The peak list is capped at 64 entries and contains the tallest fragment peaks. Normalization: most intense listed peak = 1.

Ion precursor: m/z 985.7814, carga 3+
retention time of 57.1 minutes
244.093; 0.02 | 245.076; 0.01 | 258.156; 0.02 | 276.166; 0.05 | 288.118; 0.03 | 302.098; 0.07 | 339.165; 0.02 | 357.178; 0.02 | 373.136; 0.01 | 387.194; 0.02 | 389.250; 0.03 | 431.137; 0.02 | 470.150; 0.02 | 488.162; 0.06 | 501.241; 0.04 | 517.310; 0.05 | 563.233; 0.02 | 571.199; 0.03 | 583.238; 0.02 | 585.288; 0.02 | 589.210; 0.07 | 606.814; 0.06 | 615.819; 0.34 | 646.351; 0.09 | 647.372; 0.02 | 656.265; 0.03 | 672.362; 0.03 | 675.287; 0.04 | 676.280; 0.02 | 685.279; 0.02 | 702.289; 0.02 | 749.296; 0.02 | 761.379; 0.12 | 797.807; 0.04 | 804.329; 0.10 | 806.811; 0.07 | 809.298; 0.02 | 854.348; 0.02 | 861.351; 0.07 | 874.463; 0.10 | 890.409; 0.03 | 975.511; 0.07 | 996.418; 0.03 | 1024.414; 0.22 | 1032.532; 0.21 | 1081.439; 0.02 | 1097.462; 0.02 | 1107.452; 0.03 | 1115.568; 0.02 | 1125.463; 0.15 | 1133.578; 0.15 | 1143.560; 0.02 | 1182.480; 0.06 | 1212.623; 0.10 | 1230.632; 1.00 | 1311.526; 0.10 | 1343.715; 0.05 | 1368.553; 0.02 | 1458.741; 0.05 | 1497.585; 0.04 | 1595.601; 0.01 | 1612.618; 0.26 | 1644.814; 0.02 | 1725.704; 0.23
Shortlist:
#1 TR(me)ENC(cam)EGYTGEGEDLPTGTLDEQITR - 98%
Modified residues: methylation on R2 and carbamidomethylation on C5
Explained intensity: 91%
Bond coverage: 20 of 25
Organism: Ectocarpus siliculosus
Measured neutral mass: 2954.322 Da
Fragment ions:
mz,ion
244.093,int. EN
245.076,int. ED
258.156,y2-H2O
276.166,y2
288.118,int. TGE
302.098,int. GED
357.178,int. PTGT
373.136,int. DEQ
389.250,y3
431.137,int. EGED
517.310,y4
563.233,b9++
583.238,b10-NH3++
585.288,int. PTGTLD
606.814,y11-H2O++
615.819,y11++
646.351,y5
656.265,b11++
672.362,y12++
675.287,b5
749.296,b13++
761.379,y6
797.807,b14-H2O++
804.329,b6
806.811,b14++
854.348,b15-H2O++
861.351,b7
874.463,y7
975.511,y8
996.418,a8
1024.414,b8
1032.532,y9
1097.462,a9
1107.452,b9-H2O
1115.568,y10-H2O
1125.463,b9
1133.578,y10
1182.480,b10
1212.623,y11-H2O
1230.632,y11
1311.526,b11
1343.715,y12
1368.553,b12
1458.741,y13
1497.585,b13
1595.601,b14-NH3
1612.618,b14
1644.814,y15
1725.704,b15

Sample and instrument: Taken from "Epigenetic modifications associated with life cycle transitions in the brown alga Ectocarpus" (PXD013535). The sample was prepared from Ectocarpus siliculosus. Sample conditions: strain: Ec32; material: histones from isolated nuclei; extract: acid-extracted histones, SDS-PAGE gel band, protease digest. The protein sample was treated with trypsin for digestion. Which instrument and fragmentation? Q Exactive HF-X and HCD.